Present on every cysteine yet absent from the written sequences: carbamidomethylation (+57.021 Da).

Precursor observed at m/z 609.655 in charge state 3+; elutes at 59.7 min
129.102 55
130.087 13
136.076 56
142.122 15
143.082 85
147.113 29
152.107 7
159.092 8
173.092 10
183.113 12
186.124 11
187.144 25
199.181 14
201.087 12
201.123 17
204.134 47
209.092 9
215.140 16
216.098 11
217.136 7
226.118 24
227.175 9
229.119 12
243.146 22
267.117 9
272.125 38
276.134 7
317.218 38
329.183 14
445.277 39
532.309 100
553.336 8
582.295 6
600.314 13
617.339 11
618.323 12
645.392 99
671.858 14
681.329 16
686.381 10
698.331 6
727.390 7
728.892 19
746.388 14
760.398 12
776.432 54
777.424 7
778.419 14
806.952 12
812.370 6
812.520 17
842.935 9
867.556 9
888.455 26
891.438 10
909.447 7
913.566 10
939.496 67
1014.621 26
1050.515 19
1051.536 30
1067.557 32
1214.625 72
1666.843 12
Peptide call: AAEVNKFQYMLSGALGK, probability 0.99
Modifications: none
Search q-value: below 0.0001
Peak assignments:
129.102 55 y1-H2O
130.087 13 y1-NH3
136.076 56 imm Y
142.122 15 ?
143.082 85 b2
147.113 29 y1
152.107 7 ?
159.092 8 ?
173.092 10 int(AE-CO)
183.113 12 int(LS-H2O)
186.124 11 y2-H2O
187.144 25 ?
199.181 14 ?
201.087 12 int(AE)
201.123 17 int(LS)
204.134 47 y2
209.092 9 ?
215.140 16 ?
216.098 11 int(SGA)
217.136 7 ?
226.118 24 ?
227.175 9 ?
229.119 12 int(EV)
243.146 22 int(NK)
267.117 9 ?
272.125 38 b3
276.134 7 int(FQ)
317.218 38 y3
329.183 14 int(LSGA)
445.277 39 y5
532.309 100 y6
553.336 8 ?
582.295 6 ?
600.314 13 ?
617.339 11 ?
618.323 12 ?
645.392 99 y7
671.858 14 y12++
681.329 16 ?
686.381 10 ?
698.331 6 ?
727.390 7 ?
728.892 19 ?
746.388 14 ?
760.398 12 b7
776.432 54 y8
777.424 7 ?
778.419 14 y14++
806.952 12 ?
812.370 6 ?
812.520 17 ?
842.935 9 y15++
867.556 9 ?
888.455 26 b8
891.438 10 ?
909.447 7 ?
913.566 10 ?
939.496 67 y9
1014.621 26 ?
1050.515 19 ?
1051.536 30 ?
1067.557 32 y10
1214.625 72 y11
1666.843 12 ?

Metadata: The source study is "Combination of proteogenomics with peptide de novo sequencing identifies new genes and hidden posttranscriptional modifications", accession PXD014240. In terms of species, the sample is from Sordaria macrospora. The proteins were cleaved with trypsin.